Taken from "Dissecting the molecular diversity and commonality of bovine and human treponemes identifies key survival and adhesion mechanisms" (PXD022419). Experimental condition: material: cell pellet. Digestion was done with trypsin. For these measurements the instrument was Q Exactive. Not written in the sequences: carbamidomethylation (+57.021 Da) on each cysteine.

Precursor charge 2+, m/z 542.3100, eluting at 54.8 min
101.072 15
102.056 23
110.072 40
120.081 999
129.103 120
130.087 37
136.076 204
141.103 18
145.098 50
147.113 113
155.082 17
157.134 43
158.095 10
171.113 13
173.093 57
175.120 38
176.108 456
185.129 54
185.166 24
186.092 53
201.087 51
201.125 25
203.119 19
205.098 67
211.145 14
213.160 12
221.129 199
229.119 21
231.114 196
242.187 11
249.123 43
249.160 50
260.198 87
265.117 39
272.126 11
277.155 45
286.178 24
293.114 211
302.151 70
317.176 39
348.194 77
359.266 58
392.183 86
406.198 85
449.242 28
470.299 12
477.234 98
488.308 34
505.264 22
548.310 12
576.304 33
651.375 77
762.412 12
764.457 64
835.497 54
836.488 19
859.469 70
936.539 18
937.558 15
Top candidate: FTALYEVIK
Match probability: 99%
Mods: none; Molecular formula: C53H82N10O14; Theoretical neutral mass: 1082.6012 Da; Error: +3.9 ppm; Matched intensity: 78%; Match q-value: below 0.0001; Precursor neutral mass: 1082.605 Da; Order taken from the database: none
Peak annotations: Imm-E = 102.056, Imm-F = 120.081, y1-H2O = 129.103, y1-NH3 = 130.087, Imm-Y = 136.076, internal TA-CO = 145.098, y1 = 147.113, internal TA-H2O = 155.082, internal AL-CO = 157.134, internal TA = 173.093, internal AL = 185.129, internal VI-CO = 185.166, internal EV-CO = 201.125, internal VI = 213.160, a2 = 221.129, internal EV = 229.119, b2-H2O = 231.114, y2-H2O = 242.187, b2 = 249.123, internal LY-CO = 249.160, y2 = 260.198, internal YE-CO = 265.117, internal LY = 277.155, internal TAL = 286.178, internal YE = 293.114, b3-H2O = 302.151, internal ALY = 348.194, y3 = 359.266, internal YEV = 392.183, internal LYE = 406.198, internal TALY = 449.242, y4-H2O = 470.299, internal ALYE = 477.234, y4 = 488.308, internal LYEV = 505.264, y5 = 651.375, y6 = 764.457, y7 = 835.497, y8 = 936.539